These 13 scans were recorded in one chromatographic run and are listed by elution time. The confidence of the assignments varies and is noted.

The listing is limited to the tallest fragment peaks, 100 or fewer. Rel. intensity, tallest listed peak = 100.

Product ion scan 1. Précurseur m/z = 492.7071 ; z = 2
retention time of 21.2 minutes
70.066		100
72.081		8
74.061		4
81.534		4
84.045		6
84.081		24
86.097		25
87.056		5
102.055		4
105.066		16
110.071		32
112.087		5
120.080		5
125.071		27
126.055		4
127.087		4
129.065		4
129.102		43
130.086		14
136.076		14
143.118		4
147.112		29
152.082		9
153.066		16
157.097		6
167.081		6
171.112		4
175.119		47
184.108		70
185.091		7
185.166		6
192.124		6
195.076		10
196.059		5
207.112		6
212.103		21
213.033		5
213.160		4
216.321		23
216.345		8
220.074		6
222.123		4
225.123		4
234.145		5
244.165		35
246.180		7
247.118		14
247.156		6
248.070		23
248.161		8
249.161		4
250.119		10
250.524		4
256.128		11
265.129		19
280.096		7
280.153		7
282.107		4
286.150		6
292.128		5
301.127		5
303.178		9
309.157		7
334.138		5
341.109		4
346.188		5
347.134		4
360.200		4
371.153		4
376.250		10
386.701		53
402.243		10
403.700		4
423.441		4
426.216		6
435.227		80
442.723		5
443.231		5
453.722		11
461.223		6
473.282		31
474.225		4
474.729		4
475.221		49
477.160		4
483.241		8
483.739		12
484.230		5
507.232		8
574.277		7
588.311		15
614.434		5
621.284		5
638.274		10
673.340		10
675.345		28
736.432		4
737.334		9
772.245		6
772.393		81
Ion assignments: 175.119 -> y1; 360.200 -> y3; 507.232 -> y4; 638.274 -> y5; 737.334 -> y6; 248.070 -> b2; 347.134 -> b3; 574.277 -> y5-CH4SO; 673.340 -> y6-CH4SO; 220.074 -> a2; 72.081 -> imm. V; 84.045 -> imm. Q-NH3; 112.087 -> imm. R-NH3
Possible sequences:
* SC(cam)VMM(ox)QGR | more likely than not, 80%
Likely also present: NPPSDAVQR (2+, m/z 492.25): 212.103 -> b2; 303.178 -> y2; 309.157 -> b3; 402.243 -> y3; 473.282 -> y4; 588.311 -> y5; 675.345 -> y6; 772.393 -> y7

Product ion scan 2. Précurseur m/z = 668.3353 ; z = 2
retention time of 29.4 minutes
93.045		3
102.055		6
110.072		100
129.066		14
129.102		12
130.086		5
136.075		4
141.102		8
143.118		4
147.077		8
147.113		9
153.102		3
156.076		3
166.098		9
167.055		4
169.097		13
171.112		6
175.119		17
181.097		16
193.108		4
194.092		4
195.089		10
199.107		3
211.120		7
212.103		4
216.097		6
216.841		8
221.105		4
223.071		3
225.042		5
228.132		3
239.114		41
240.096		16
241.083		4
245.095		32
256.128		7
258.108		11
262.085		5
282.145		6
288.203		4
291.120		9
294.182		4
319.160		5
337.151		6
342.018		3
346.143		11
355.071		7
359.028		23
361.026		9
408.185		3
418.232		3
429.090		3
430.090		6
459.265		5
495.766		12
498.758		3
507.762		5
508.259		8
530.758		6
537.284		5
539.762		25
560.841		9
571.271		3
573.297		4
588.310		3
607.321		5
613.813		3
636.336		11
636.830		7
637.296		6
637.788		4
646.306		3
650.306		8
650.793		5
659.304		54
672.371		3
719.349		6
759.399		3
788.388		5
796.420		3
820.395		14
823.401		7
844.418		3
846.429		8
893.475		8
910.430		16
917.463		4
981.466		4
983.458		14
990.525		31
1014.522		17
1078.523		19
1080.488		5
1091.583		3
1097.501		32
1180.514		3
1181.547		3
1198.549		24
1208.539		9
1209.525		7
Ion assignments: 147.113 -> y1; 319.160 -> y3; 418.232 -> y4; 796.420 -> y7; 893.475 -> y8; 990.525 -> y9; 495.766 -> y9(2+); 245.095 -> b2; 346.143 -> b3; 129.102 -> y1-H2O; 130.086 -> y1-NH3; 537.284 -> y10-H2O(2+); 181.097 -> b2-CH4SO; 282.145 -> b3-CH4SO; 636.336 -> precursor-CH4SO(2+); 136.075 -> imm. Y
Possible sequences:
* M(ox)PTPPSYKVGDK | highly likely, 90%
Modified residues: oxidation on M1
Monoisotopic mass: 1334.6540 Da
Protein: Transketolase (Tkt, P40142)
Order not fixed by the main ion series: M1-P2, S6-K8, G10-D11

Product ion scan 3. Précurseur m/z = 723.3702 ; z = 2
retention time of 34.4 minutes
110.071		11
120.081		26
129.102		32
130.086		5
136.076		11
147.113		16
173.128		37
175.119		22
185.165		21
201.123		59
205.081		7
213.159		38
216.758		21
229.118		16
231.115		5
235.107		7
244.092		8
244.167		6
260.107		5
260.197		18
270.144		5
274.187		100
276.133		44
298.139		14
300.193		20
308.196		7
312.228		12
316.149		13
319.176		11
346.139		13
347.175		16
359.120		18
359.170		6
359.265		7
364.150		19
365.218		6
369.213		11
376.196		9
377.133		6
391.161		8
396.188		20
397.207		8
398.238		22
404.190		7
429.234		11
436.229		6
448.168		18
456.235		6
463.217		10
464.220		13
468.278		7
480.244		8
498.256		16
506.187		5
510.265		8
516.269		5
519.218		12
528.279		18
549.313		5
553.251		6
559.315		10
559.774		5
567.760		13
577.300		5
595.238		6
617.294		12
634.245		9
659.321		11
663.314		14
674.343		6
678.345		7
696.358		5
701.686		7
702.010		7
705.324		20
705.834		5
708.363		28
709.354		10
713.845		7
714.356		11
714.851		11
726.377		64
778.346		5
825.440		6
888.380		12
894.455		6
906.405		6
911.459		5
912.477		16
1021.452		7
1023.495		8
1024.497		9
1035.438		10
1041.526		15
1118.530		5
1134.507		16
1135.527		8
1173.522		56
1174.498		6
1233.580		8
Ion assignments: 175.119 -> y1; 663.314 -> y5; 778.346 -> y6; 906.405 -> y7; 1035.438 -> y8; 1134.507 -> y9; 567.760 -> y9(2+); 1233.580 -> y10; 617.294 -> y10(2+); 213.159 -> b2; 312.228 -> b3; 888.380 -> y7-H2O; 185.165 -> a2; 714.356 -> precursor-H2O(2+); 714.851 -> precursor-NH3(2+); 110.071 -> imm. H; 136.076 -> imm. Y
Possible sequences:
* VLVVEQDHTYSR | almost certain, 99%
Modified residues: none
Monoisotopic mass: 1444.7310 Da
Protein: FAD-dependent oxidoreductase domain-containing protein 1 (Foxred1, Q3TQB2)
Order not fixed by the main ion series: V1-L2, H8-S11

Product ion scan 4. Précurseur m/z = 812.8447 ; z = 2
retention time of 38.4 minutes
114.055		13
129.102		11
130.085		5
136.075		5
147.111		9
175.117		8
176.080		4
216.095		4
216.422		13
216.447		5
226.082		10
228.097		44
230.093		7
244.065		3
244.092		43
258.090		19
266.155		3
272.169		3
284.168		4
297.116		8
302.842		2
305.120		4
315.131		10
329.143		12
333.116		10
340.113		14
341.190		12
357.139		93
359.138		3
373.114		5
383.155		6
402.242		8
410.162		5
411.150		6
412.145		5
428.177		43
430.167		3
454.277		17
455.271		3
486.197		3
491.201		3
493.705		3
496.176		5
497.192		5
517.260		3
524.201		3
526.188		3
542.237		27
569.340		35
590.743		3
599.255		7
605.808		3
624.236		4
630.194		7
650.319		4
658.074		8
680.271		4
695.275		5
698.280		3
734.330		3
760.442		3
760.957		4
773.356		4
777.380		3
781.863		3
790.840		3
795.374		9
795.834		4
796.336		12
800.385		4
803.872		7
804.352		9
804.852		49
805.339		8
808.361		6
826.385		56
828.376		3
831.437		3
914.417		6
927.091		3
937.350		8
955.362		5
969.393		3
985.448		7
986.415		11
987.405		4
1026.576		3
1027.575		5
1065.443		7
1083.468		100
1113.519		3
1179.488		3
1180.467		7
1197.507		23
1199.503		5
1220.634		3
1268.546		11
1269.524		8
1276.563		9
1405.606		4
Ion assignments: 147.111 -> y1; 284.168 -> y2; 341.190 -> y3; 454.277 -> y4; 826.385 -> y7; 986.415 -> y8; 493.705 -> y8(2+); 1083.468 -> y9; 542.237 -> y9(2+); 1197.507 -> y10; 599.255 -> y10(2+); 1268.546 -> y11; 114.055 -> b1; 228.097 -> b2; 357.139 -> b3; 428.177 -> b4; 129.102 -> y1-H2O; 130.085 -> y1-NH3; 969.393 -> y8-NH3; 1179.488 -> y10-H2O; 590.743 -> y10-NH3(2+); 340.113 -> b3-NH3; 410.162 -> b4-H2O; 411.150 -> b4-NH3; 329.143 -> a3; 216.095 -> internal NE-CO; 226.082 -> internal NE-H2O; 230.093 -> internal PC(cam)-CO; 244.092 -> internal NE; 258.090 -> internal PC(cam); 297.116 -> internal NEA-H2O; 315.131 -> internal NEA; 373.114 -> internal PC(cam)D; 486.197 -> internal PC(cam)DI; 630.194 -> internal PC(cam)PC(cam)D
Possible sequences:
* (ac)-ANEANPC(cam)PC(cam)DIGHK | almost certain, 99%
Modified residues: acetylation on the N-terminus, carbamidomethylation on C7 and carbamidomethylation on C9
Monoisotopic mass: 1623.6770 Da
Protein: Carboxymethylenebutenolidase homolog (Cmbl, Q8R1G2)
Order not fixed by the main ion series: P8-D10

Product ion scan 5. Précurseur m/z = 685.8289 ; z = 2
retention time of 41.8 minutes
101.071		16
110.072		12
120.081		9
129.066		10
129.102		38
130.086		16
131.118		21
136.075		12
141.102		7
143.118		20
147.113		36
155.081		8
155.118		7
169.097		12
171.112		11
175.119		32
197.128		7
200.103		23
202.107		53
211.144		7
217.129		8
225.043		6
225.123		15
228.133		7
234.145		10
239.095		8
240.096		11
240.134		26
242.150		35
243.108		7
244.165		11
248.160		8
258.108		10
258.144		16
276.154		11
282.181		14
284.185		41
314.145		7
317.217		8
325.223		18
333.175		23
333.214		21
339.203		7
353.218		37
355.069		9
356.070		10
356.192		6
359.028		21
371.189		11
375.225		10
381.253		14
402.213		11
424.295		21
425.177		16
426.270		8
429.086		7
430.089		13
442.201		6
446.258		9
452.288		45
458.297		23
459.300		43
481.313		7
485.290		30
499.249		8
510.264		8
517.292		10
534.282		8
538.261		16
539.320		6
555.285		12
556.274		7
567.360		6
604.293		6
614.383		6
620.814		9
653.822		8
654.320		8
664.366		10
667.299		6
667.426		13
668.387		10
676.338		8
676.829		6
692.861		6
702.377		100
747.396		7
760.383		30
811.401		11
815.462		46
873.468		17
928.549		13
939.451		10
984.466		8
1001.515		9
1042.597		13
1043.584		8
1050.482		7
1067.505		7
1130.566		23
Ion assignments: 147.113 -> y1; 276.154 -> y2; 333.175 -> y3; 446.258 -> y4; 517.292 -> y5; 664.366 -> y6; 811.401 -> y7; 939.451 -> y8; 1067.505 -> y9; 130.086 -> y1-NH3; 258.144 -> y2-H2O; 747.396 -> y7-CH4SO; 1050.482 -> y9-NH3; 240.134 -> b3-CH4SO; 129.102 -> a2; 653.822 -> precursor-CH4SO(2+); 676.829 -> precursor-H2O(2+); 101.071 -> imm. Q; 120.081 -> imm. F; 654.320 -> precursor-CH4SO(2+) M+1
Possible sequences:
* VGM(ox)QQM(ox)FALGEK | highly likely, 90%
Modified residues: oxidation on M3 and oxidation on M6
Monoisotopic mass: 1369.6370 Da
Protein: Lysophosphatidic acid phosphatase type 6 (Acp6, Q8BP40)
Order not fixed by the main ion series: V1-M3
Likely also present: LQEQLGNDVVEK (2+, m/z 686.36): 242.150 -> b2; 371.189 -> b3; 375.225 -> y3; 499.249 -> b4; 760.383 -> y7; 873.468 -> y8; 1001.515 -> y9; 1130.566 -> y10

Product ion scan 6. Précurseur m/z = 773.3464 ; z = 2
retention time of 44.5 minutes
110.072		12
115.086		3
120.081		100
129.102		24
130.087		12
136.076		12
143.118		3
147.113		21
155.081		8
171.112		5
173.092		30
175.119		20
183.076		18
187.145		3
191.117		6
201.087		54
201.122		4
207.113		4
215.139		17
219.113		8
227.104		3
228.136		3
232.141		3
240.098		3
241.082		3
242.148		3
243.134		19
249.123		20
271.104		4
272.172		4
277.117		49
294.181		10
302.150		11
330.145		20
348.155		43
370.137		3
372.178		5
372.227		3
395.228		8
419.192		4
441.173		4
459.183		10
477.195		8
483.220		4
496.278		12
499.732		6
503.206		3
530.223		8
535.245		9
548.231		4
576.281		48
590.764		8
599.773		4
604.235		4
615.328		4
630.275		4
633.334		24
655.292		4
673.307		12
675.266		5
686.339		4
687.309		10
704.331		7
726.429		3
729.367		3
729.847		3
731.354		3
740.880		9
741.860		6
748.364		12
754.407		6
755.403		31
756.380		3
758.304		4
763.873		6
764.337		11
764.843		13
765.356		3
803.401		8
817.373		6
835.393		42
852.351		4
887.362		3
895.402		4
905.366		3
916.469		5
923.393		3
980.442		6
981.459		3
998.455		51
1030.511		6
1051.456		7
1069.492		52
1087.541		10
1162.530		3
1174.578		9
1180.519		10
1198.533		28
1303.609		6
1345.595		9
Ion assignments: 147.113 -> y1; 294.181 -> y2; 395.228 -> y3; 496.278 -> y4; 633.334 -> y5; 748.364 -> y6; 835.393 -> y7; 998.455 -> y8; 499.732 -> y8(2+); 1069.492 -> y9; 535.245 -> y9(2+); 1198.533 -> y10; 599.773 -> y10(2+); 1345.595 -> y11; 673.307 -> y11(2+); 201.087 -> b2; 348.155 -> b3; 477.195 -> b4; 548.231 -> b5; 129.102 -> y1-H2O; 130.087 -> y1-NH3; 615.328 -> y5-H2O; 980.442 -> y8-H2O; 1180.519 -> y10-H2O; 590.764 -> y10-H2O(2+); 183.076 -> b2-H2O; 330.145 -> b3-H2O; 459.183 -> b4-H2O; 530.223 -> b5-H2O; 173.092 -> a2; 764.337 -> precursor-H2O(2+); 191.117 -> internal AF-CO; 219.113 -> internal AF; 249.123 -> internal TF; 277.117 -> internal FE; 419.192 -> internal AFEA; 441.173 -> internal SDHT; 110.072 -> imm. H; 120.081 -> imm. F; 136.076 -> imm. Y; 764.843 -> precursor-H2O(2+) M+1
Possible sequences:
* EAFEAYSDHTTFK | almost certain, 99%
Modified residues: none
Monoisotopic mass: 1544.6783 Da
Protein: Plexin-B2 (Plxnb2, B2RXS4)
Order not fixed by the main ion series: E1-A2

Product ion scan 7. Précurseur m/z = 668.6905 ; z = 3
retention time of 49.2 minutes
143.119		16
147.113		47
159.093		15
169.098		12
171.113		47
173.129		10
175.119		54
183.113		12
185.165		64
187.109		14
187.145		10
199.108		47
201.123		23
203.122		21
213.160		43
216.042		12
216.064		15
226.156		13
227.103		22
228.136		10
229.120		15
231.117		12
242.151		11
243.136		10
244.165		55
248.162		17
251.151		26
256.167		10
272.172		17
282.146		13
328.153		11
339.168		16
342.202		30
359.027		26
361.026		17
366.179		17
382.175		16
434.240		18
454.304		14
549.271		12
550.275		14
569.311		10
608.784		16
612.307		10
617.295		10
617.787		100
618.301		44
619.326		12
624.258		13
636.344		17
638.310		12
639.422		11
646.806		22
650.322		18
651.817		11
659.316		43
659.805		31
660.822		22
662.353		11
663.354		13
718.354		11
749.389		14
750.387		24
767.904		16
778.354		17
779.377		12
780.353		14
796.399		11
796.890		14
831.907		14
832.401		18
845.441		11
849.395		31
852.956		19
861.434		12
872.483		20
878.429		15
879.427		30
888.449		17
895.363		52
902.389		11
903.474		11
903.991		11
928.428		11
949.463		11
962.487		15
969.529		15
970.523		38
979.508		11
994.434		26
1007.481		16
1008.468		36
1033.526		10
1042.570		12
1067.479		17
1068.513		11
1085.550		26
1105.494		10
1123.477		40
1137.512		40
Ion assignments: 147.113 -> y1; 244.165 -> y2; 778.354 -> y6; 849.395 -> y7; 962.487 -> y8; 1033.526 -> y9; 187.109 -> b2; 872.483 -> b10; 1042.570 -> b12; 226.156 -> y2-H2O; 169.098 -> b2-H2O
Possible sequences:
* SVVKGVTGGSVAIAC(cam)PYNPK | highly likely, 90%
Modified residues: carbamidomethylation on C15
Monoisotopic mass: 2003.0510 Da
Protein: Polymeric immunoglobulin receptor (Pigr, O70570)
Order not fixed by the main ion series: S1-V2, V3-S10, C15-N18

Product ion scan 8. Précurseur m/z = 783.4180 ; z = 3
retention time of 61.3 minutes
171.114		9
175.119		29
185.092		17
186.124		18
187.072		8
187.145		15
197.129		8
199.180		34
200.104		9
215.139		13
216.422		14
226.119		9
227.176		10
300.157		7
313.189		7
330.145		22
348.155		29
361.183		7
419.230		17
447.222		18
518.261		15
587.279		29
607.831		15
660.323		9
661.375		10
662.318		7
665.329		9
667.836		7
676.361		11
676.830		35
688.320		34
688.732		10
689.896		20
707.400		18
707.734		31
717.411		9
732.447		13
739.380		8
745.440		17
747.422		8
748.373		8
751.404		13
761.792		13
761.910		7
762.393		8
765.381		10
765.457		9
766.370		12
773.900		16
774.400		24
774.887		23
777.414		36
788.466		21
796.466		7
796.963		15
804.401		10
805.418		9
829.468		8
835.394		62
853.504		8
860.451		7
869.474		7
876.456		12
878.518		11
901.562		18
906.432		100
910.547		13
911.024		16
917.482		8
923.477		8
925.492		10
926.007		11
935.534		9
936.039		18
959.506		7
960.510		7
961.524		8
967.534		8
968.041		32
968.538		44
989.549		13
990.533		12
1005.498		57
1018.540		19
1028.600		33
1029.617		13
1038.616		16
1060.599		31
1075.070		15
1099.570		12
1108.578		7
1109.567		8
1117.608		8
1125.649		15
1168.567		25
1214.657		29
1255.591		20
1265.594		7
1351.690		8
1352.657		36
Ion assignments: 175.119 -> y1; 747.422 -> y7; 876.456 -> y8; 989.549 -> y9; 1117.608 -> y10; 1214.657 -> y11; 607.831 -> y11(2+); 1351.690 -> y12; 676.361 -> y12(2+); 925.492 -> y16(2+); 1018.540 -> y18(2+); 1075.070 -> y19(2+); 200.104 -> b2; 313.189 -> b3; 667.836 -> y12-NH3(2+); 860.451 -> y15-NH3(2+); 777.414 -> precursor-H2O(3+)
Possible sequences:
* QALGELQEKHPQLEAVLMGTR | highly likely, 90%
Modified residues: none
Monoisotopic mass: 2347.2318 Da
Protein: FAD synthase (Flad1, Q8R123)
Order not fixed by the main ion series: Q1-A2, G4-E5, L6-K9, A15-T20
Likely also present: ITPSYVAFTPEGER (2+, m/z 783.89): 215.139 -> b2; 361.183 -> y3; 587.279 -> y5; 835.394 -> y7; 906.432 -> y8; 1005.498 -> y9; 1168.567 -> y10; 1255.591 -> y11; 1352.657 -> y12

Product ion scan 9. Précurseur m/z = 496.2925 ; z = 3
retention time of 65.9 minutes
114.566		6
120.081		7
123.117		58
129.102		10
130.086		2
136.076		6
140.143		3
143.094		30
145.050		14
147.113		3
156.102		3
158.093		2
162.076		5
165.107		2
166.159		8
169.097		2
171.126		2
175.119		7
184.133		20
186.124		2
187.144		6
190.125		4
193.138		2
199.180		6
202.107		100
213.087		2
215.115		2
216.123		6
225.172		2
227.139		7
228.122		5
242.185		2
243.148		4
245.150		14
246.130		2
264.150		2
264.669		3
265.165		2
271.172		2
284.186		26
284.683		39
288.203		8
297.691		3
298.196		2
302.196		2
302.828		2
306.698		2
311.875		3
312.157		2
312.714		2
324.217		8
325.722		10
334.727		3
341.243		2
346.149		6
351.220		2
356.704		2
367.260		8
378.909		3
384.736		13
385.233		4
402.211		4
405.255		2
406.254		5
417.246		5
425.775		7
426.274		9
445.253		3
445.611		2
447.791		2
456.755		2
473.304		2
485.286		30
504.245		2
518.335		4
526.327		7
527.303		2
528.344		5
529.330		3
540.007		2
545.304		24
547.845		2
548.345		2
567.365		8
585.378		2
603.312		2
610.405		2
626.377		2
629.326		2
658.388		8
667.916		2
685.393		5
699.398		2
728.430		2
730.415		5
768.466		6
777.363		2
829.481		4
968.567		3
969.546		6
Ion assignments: 175.119 -> y1; 288.203 -> y2; 417.246 -> y3; 545.304 -> y4; 658.388 -> y5; 969.546 -> y8; 518.335 -> b4; 730.415 -> b6; 829.481 -> b7; 158.093 -> y1-NH3; 264.150 -> y4-H2O(2+); 356.704 -> b6-H2O(2+); 199.180 -> a2; 136.076 -> imm. Y
Possible sequences:
* LLKYPDVIQELR | highly likely, 90%
Modified residues: none
Monoisotopic mass: 1485.8555 Da
Protein: Metal transporter CNNM4 (Cnnm4, Q69ZF7)
Order not fixed by the main ion series: L1-Y4, P5-D6

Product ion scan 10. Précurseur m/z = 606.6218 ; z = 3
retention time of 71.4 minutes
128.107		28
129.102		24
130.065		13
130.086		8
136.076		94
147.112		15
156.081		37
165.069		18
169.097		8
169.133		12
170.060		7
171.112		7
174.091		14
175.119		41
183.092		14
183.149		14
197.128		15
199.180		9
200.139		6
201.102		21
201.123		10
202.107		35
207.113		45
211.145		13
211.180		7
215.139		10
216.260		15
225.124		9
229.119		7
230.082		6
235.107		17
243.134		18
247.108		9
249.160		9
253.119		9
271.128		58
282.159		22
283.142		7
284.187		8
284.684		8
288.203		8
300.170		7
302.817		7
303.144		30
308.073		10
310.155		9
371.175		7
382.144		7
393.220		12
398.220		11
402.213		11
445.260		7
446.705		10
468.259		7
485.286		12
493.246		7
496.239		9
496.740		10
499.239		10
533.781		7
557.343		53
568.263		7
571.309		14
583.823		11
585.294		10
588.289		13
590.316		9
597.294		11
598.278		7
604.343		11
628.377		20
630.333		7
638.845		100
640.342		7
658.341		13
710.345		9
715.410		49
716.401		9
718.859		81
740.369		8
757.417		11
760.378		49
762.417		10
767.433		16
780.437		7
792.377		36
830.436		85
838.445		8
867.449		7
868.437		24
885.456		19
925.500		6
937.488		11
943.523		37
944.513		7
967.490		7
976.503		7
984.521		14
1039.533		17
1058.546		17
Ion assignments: 175.119 -> y1; 445.260 -> y4; 468.259 -> y8(2+); 533.781 -> y9(2+); 590.316 -> y10(2+); 638.845 -> y11(2+); 718.859 -> y12(2+); 792.377 -> y13(2+); 235.107 -> b2; 382.144 -> b3; 630.333 -> y11-NH3(2+); 710.345 -> y12-NH3(2+); 760.378 -> y13-CH4SO(2+); 207.113 -> a2; 371.175 -> internal C(cam)PL; 493.246 -> internal LMTF; 136.076 -> imm. Y
Possible sequences:
* AYM(ox)C(cam)PLMTFIEGGRR | almost certain, 99%
Modified residues: oxidation on M3 and carbamidomethylation on C4
Monoisotopic mass: 1816.8423 Da
Protein: SEC24 homolog C, COPII coat complex component (Sec24c, G3X972)
Order not fixed by the main ion series: A1-Y2, T8-E11, G12-R14

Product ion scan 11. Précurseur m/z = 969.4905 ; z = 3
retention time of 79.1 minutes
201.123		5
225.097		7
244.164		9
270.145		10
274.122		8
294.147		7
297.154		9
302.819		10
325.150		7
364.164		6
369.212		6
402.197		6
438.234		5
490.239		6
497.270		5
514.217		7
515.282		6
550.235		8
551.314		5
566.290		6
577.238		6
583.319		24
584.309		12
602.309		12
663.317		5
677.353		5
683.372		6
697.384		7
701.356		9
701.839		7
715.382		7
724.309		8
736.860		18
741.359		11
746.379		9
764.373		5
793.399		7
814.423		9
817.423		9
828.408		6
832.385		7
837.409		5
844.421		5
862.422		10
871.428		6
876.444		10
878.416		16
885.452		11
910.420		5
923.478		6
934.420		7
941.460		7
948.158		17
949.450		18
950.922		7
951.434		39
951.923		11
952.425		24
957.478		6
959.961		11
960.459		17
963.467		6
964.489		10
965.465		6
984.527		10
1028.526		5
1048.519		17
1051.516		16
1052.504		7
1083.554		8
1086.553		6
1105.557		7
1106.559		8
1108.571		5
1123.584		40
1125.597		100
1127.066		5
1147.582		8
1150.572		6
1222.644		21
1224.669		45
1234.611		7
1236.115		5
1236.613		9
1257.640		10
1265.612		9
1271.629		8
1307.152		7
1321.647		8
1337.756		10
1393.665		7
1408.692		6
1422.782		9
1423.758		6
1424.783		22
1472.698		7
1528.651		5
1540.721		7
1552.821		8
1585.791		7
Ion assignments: 294.147 -> y2; 741.359 -> y7; 878.416 -> y8; 949.450 -> y9; 1048.519 -> y10; 1147.582 -> y11; 1234.611 -> y12; 1321.647 -> y13; 274.122 -> b2; 550.235 -> b4; 663.317 -> b5; 876.444 -> b7; 1086.553 -> b9; 701.356 -> b12(2+); 1472.698 -> b13; 736.860 -> b13(2+); 1585.791 -> b14; 793.399 -> b14(2+); 1083.554 -> b20(2+); 1127.066 -> b21(2+); 1236.115 -> b23(2+); 1271.629 -> b24(2+); 1307.152 -> b25(2+); 677.353 -> y7-CH4SO; 885.452 -> y9-CH4SO; 984.527 -> y10-CH4SO; 1125.597 -> b10-H2O; 828.408 -> b15-NH3(2+); 871.428 -> b16-H2O(2+); 948.158 -> precursor-CH4SO(3+); 963.467 -> precursor-H2O(3+); 1236.613 -> b23(2+) M+1
Possible sequences:
* IC(cam)EFLGRPLGEEALSSVVAHSAFAAM(ox)K | almost certain, 99%
Modified residues: carbamidomethylation on C2 and oxidation on M26
Monoisotopic mass: 2905.4466 Da
Protein: Sulfotransferase 2B1 (Sult2b1, O35400)
Order not fixed by the main ion series: I1-C2, E3-F4, G6-R7, P8-L9, G10-E12, A22-F23, M26-K27
Likely also present: GLVEFQDVSFAYPNQPK (2+, m/z 969.98): 244.164 -> y2; 583.319 -> y5; 746.379 -> y6; 964.489 -> y8; 1051.516 -> y9; 1265.612 -> y11; 1393.665 -> y12

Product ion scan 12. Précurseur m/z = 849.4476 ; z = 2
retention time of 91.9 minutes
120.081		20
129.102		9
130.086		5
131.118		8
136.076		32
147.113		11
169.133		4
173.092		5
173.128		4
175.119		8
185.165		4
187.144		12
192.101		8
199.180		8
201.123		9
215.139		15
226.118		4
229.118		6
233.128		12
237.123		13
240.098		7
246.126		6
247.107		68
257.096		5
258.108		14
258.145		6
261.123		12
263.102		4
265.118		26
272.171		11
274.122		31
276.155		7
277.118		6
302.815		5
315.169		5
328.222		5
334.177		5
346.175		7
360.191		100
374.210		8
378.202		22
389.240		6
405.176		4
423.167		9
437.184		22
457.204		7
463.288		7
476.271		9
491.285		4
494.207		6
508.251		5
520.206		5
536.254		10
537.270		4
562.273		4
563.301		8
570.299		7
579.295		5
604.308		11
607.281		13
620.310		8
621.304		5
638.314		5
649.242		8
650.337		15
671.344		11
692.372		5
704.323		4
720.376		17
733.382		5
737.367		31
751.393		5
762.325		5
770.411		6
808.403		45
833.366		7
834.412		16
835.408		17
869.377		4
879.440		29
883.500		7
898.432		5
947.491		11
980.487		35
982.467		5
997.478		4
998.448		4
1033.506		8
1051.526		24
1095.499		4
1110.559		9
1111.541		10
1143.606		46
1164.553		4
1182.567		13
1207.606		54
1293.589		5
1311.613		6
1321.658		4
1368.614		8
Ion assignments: 147.113 -> y1; 457.204 -> y3; 570.299 -> y4; 671.344 -> y5; 834.412 -> y6; 947.491 -> y7; 1110.559 -> y8; 1207.606 -> y9; 604.308 -> y9(2+); 265.118 -> b2; 378.202 -> b3; 491.285 -> b4; 751.393 -> b6; 129.102 -> y1-H2O; 130.086 -> y1-NH3; 770.411 -> y6-CH4SO; 1143.606 -> y9-CH4SO; 247.107 -> b2-H2O; 360.191 -> b3-H2O; 733.382 -> b6-H2O; 237.123 -> a2; 463.288 -> a4; 328.222 -> internal TLL; 374.210 -> internal LPY; 537.270 -> internal PYLY; 638.314 -> internal PYLYT; 136.076 -> imm. Y; 835.408 -> y6 M+1
Possible sequences:
* YTLLPYLYTLM(ox)YK | almost certain, 99%
Modified residues: oxidation on M11
Monoisotopic mass: 1696.8786 Da
Protein: Sucrase-isomaltase, intestinal (Mgam, A0A571BF69)
Order not fixed by the main ion series: Y1-T2, M11-Y12

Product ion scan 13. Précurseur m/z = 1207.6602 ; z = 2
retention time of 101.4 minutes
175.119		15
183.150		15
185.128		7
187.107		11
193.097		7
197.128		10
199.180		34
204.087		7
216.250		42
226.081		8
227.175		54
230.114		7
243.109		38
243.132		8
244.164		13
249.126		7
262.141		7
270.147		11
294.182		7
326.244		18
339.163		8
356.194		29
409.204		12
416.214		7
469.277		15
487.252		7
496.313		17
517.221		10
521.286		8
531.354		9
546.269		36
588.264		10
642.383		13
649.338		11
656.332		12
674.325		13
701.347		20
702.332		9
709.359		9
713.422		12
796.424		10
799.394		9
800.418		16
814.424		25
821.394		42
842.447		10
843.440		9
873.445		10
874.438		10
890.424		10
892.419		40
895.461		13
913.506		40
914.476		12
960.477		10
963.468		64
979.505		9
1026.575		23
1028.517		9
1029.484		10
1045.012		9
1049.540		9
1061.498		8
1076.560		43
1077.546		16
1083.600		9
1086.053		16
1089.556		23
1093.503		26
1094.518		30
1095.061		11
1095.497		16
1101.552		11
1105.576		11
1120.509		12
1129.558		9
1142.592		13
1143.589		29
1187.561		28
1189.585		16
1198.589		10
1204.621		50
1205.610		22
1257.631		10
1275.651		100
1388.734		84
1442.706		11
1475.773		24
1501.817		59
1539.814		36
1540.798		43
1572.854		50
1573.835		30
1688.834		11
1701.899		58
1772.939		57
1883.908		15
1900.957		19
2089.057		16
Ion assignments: 262.141 -> y2; 409.204 -> y3; 546.269 -> y4; 674.325 -> y5; 821.394 -> y6; 892.419 -> y7; 963.468 -> y8; 1076.560 -> y9; 1204.621 -> y10; 1275.651 -> y11; 1388.734 -> y12; 1501.817 -> y13; 1572.854 -> y14; 1701.899 -> y15; 1772.939 -> y16; 2089.057 -> y19; 227.175 -> b2; 326.244 -> b3; 642.383 -> b6; 713.422 -> b7; 842.447 -> b8; 913.506 -> b9; 1026.575 -> b10; 1257.631 -> y11-H2O; 1086.053 -> y20-NH3(2+); 1142.592 -> y21-NH3(2+); 496.313 -> b5-H2O; 199.180 -> a2; 185.128 -> internal AL; 187.107 -> internal VS; 230.114 -> internal TQ; 416.214 -> internal VSTQ
Possible sequences:
* LIVSTQAEALLAQLAAFQHFDK | almost certain, 99%
Modified residues: none
Monoisotopic mass: 2413.3005 Da
Protein: Myosin XVB (Myo15b, I7HPW8)
Order not fixed by the main ion series: S4-Q6, D21-K22

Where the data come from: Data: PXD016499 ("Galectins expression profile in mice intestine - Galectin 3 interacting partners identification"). organism=Mus musculus. Experimental condition: strain: C57BL/6; material: jejunum enterocytes. Cleavage enzyme: trypsin. Fragmentation was done with HCD.